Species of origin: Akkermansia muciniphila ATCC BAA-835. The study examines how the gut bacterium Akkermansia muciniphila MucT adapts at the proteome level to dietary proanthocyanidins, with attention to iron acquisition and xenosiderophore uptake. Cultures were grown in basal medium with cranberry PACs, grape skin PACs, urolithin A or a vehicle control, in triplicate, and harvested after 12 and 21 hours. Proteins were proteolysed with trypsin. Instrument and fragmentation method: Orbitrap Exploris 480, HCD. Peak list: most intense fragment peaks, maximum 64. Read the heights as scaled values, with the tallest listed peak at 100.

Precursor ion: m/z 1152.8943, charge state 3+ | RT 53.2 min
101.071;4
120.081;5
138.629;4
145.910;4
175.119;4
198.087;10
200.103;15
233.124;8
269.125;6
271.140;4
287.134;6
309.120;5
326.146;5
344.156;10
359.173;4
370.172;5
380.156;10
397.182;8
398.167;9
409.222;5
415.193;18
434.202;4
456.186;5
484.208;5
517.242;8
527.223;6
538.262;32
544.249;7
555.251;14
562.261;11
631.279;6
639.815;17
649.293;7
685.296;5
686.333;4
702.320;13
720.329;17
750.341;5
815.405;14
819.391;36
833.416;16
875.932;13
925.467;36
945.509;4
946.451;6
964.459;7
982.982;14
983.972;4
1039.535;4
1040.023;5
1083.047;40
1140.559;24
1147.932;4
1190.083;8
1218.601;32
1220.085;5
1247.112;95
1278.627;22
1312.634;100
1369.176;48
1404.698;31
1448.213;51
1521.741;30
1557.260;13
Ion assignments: 175.119 = y1, 409.222 = y3, 538.262 = y4, 750.341 = y6, 1278.627 = y11, 639.815 = y11^2, 819.391 = y14^2, 875.932 = y15^2, 925.467 = y16^2, 982.982 = y17^2, 1039.535 = y18^2, 1083.047 = y19^2, 1140.559 = y20^2, 1190.083 = y21^2, 1218.601 = y22^2, 1247.112 = y23^2, 1312.634 = y24^2, 1369.176 = y25^2, 1404.698 = y26^2, 1448.213 = y27^2, 1521.741 = y28^2, 1557.260 = y29^2, 344.156 = b4, 415.193 = b5, 562.261 = b6, 649.293 = b7, 720.329 = b8, 833.416 = b9, 964.459 = b10, 198.087 = b3-H2O, 326.146 = b4-H2O, 397.182 = b5-H2O, 398.167 = b5-NH3, 544.249 = b6-H2O, 631.279 = b7-H2O, 702.320 = b8-H2O, 815.405 = b9-H2O, 946.451 = b10-H2O, 200.103 = int. AQ, 269.125 = int. SAQ-H2O, 271.140 = int. AQA, 287.134 = int. SAQ, 359.173 = int. IMGG, 434.202 = int. QAFS, 101.071 = imm(Q), 120.081 = imm(F)
Candidates, best first:
  GSAQAFSAIMGGVDSIDVLPFDAAVRMPDEFSR, 99%
Mods: none
Formula: C151H234N40O49S2
Share of listed intensity explained: 89%
Bond coverage: 21 of 32
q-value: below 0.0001
Neutral mass: 3455.661 Da
Order not shown by the fragments: G1-Q4, P20-D22, A23-M27, P28-D29, F31-S32